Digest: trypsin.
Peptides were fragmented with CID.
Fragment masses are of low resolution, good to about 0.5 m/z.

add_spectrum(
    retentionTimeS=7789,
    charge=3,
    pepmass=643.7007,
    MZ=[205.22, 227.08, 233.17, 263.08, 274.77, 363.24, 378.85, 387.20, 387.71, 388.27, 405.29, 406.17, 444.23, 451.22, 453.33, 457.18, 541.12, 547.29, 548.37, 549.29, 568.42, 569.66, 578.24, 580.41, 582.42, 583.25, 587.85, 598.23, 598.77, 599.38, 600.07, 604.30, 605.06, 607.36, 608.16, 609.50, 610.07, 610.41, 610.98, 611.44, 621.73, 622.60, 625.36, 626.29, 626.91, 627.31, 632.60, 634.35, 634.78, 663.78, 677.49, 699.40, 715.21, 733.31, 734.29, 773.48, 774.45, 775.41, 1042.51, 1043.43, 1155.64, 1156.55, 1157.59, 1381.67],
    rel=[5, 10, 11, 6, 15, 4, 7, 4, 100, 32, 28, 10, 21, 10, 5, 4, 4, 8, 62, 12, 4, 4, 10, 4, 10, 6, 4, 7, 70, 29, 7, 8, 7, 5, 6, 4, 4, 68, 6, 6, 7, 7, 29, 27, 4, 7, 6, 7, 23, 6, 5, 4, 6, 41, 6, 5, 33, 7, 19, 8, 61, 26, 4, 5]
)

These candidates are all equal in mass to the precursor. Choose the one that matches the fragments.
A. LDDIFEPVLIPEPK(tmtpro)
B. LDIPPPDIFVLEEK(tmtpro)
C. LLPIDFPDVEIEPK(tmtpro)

The answer is A.

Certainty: 99%
Fragment ions: 274.77 y2++, 387.71 y4++, 444.23 y5++, 451.22 y1, 457.18 b4, 548.37 y2, 549.29 y2 13C, 578.24 b10++, 598.77 y8++, 604.30 b5, 626.91 b11++, 677.49 y3, 715.21 b6-H2O, 733.31 b6, 734.29 b6 13C, 774.45 y4, 775.41 y4 13C, 1042.51 b9, 1043.43 b9 13C, 1155.64 b10, 1156.55 b10 13C, 1381.67 b12